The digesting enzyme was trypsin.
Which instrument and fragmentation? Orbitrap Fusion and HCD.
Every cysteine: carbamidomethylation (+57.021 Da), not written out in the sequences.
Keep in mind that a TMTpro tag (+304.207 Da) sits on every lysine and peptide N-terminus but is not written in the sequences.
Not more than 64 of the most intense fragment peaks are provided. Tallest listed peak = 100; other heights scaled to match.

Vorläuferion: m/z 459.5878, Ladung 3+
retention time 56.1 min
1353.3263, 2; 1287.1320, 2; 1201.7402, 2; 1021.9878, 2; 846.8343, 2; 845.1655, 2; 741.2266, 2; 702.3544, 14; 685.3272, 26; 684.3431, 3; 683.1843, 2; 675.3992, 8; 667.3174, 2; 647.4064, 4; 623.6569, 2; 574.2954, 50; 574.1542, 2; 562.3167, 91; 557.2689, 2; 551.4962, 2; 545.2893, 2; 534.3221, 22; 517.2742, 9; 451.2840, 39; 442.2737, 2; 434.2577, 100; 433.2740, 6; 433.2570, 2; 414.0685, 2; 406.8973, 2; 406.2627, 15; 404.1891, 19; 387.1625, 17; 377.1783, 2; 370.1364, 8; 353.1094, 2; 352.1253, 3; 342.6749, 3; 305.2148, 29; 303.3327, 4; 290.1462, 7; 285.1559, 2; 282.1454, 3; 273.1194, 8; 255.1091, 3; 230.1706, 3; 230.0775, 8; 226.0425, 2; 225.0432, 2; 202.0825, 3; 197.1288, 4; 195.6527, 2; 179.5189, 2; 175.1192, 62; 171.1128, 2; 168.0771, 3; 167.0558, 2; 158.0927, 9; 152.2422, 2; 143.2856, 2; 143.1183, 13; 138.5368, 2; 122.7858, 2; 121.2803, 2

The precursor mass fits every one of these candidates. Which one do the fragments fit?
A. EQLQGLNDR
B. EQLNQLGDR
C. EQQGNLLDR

The answer is A.

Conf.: 0.99
What each peak is:
143.1183: int(GL-CO)
158.0927: y1-NH3
171.1128: int(GL)
175.1192: y1
202.0825: int(ND-CO)
230.0775: int(ND)
273.1194: y2-NH3
285.1559: int(GLN)
290.1462: y2
305.2148: intact tag
342.6749: y6-H2O++
387.1625: y3-NH3
404.1891: y3
406.2627: a1
434.2577: b1
517.2742: y4
534.3221: a2
545.2893: b2-NH3
557.2689: y5-NH3
562.3167: b2
574.2954: y5
647.4064: a3
675.3992: b3
684.3431: y6-H2O
685.3272: y6-NH3
702.3544: y6